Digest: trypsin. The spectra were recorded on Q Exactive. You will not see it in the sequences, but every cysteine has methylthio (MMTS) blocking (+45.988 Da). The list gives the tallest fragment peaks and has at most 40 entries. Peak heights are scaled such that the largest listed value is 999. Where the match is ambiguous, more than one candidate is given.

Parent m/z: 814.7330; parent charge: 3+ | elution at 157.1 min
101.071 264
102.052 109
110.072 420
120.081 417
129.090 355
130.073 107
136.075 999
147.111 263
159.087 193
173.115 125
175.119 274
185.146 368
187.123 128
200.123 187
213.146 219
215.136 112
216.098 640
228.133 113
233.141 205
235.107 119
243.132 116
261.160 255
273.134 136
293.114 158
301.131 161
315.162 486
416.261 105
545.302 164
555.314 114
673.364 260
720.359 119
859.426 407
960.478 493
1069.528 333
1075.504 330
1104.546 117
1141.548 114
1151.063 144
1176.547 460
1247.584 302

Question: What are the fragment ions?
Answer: 101.071 (imm(Q)), 136.075 (imm(Y)), 175.119 (y1), 200.123 (y3-NH3 2+), 216.098 (b2), 235.107 (int(YA)), 243.132 (int(EL)), 293.114 (int(YE)), 315.162 (b3), 416.261 (y3), 545.302 (y4), 673.364 (y5), 720.359 (b6), 859.426 (y7), 960.478 (y8), 1075.504 (y9), 1176.547 (y10), 1247.584 (y11)

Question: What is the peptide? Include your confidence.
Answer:
1) TNVLYELAQYATDTGEQEQLR	near certain

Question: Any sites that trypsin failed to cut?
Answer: None present.